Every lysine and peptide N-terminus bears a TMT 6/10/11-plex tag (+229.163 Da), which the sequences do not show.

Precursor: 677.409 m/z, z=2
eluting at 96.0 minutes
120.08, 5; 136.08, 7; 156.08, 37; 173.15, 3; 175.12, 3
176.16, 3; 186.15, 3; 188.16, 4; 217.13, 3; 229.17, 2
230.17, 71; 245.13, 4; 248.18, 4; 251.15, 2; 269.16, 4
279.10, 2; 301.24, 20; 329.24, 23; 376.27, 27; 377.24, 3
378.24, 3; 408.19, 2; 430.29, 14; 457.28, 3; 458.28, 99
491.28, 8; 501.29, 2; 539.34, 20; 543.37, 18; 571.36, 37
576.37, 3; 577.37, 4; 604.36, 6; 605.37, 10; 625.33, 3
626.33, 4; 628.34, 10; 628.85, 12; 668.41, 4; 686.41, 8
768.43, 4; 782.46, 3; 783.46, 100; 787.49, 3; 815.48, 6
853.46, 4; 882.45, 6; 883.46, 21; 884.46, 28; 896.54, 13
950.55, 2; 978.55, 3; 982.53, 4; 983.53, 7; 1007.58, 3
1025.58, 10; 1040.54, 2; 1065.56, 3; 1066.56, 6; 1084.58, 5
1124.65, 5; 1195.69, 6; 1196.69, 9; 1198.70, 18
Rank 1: VEIPFYK
Posterior probability: 99%
Molecular formula: C61[13C]8H106N10[15N]2O15
Theoretical neutral mass: 1352.8110 Da
Intensity explained: 65%
Bond coverage: 6 of 6
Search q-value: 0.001
Protein's organism: Drosophila melanogaster
Precursor neutral mass: 1352.803 Da
Peak assignments:
120.08, 5 "Imm-F"; 136.08, 7 "Imm-Y"; 156.08, 37 "?"; 173.15, 3 "?"; 175.12, 3 "?"
176.16, 3 "?"; 186.15, 3 "?"; 188.16, 4 "?"; 217.13, 3 "int PF-CO"; 229.17, 2 "?"
230.17, 71 "cleaved tag"; 245.13, 4 "int PF"; 248.18, 4 "?"; 251.15, 2 "?"; 269.16, 4 "?"
279.10, 2 "?"; 301.24, 20 "a1"; 329.24, 23 "b1"; 376.27, 27 "y1"; 377.24, 3 "?"
378.24, 3 "?"; 408.19, 2 "int PFY"; 430.29, 14 "a2"; 457.28, 3 "?"; 458.28, 99 "b2"
491.28, 8 "?"; 501.29, 2 "?"; 539.34, 20 "y2"; 543.37, 18 "a3"; 571.36, 37 "b3"
576.37, 3 "?"; 577.37, 4 "?"; 604.36, 6 "?"; 605.37, 10 "?"; 625.33, 3 "?"
626.33, 4 "?"; 628.34, 10 "?"; 628.85, 12 "?"; 668.41, 4 "b4"; 686.41, 8 "y3"
768.43, 4 "?"; 782.46, 3 "?"; 783.46, 100 "y4"; 787.49, 3 "a5"; 815.48, 6 "b5"
853.46, 4 "?"; 882.45, 6 "?"; 883.46, 21 "?"; 884.46, 28 "?"; 896.54, 13 "y5"
950.55, 2 "a6"; 978.55, 3 "b6"; 982.53, 4 "?"; 983.53, 7 "?"; 1007.58, 3 "y6-H2O"
1025.58, 10 "y6"; 1040.54, 2 "?"; 1065.56, 3 "?"; 1066.56, 6 "?"; 1084.58, 5 "?"
1124.65, 5 "?"; 1195.69, 6 "?"; 1196.69, 9 "?"; 1198.70, 18 "?"

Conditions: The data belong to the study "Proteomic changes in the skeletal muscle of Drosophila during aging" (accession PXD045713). Sample origin: Drosophila melanogaster. Sample conditions: run type: fraction series; strain: w1118; material: thorax (skeletal muscle), male; mixed conditions: age 1 week and 8 weeks; fraction: 3. The sample was digested using trypsin. Mass spectrometer Orbitrap Fusion, fragmentation HCD.